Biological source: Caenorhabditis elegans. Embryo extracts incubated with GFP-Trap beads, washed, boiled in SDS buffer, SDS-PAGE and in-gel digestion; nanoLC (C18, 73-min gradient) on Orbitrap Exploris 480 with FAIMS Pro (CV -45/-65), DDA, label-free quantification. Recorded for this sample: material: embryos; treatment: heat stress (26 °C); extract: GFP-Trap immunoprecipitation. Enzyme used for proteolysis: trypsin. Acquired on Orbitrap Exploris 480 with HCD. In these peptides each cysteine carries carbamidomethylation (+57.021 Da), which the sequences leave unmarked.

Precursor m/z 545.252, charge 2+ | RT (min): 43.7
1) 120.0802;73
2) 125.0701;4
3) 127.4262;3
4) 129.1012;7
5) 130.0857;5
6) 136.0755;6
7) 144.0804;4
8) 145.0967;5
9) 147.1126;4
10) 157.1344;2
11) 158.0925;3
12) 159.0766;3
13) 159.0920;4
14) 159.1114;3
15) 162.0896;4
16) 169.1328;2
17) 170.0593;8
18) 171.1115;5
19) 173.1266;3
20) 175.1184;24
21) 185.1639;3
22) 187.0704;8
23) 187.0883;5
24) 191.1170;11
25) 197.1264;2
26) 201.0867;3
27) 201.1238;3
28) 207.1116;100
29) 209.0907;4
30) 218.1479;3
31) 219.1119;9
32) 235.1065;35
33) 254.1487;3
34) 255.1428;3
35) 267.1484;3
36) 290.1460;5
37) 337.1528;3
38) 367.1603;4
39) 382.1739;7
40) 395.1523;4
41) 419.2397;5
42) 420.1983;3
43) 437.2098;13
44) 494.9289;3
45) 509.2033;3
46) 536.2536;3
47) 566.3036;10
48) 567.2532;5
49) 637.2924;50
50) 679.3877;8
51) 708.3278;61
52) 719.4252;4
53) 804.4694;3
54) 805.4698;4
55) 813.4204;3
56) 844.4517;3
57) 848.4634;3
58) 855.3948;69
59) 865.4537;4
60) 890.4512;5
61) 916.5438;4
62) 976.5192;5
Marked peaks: 175.1184 -> y1 +R, 290.1460 -> y2 +D, 437.2098 -> y3 +F, 637.2924 -> y5 +AE, 708.3278 -> y6 +A, 855.3948 -> y7 +F, 235.1065 -> b2 +SF, 382.1739 -> b3 +F, 158.0925 -> y1-NH3, 207.1116 -> a2, 191.1170 -> internal-FA-CO, 201.0867 -> internal-AE, 219.1119 -> internal-FA, 120.0802 -> imm(F)
Assignment: SFFAAEFDR
Chance of being right: 0.99
Modified residues: none
Elemental formula: C51H68N12O15
Calculated monoisotopic mass: 1088.4927 Da
Intensity explained: 70%
Cleavages seen: 6 of 8
Source protein: RNA polymerase II-associated protein 1 N-terminal domain-containing protein (CELE_F56B3.4, H2L086)
Position in protein: 132-140
Species: Caenorhabditis elegans
Neutral mass: 1088.489 Da
Order taken from the database: S1-F2, A5-E6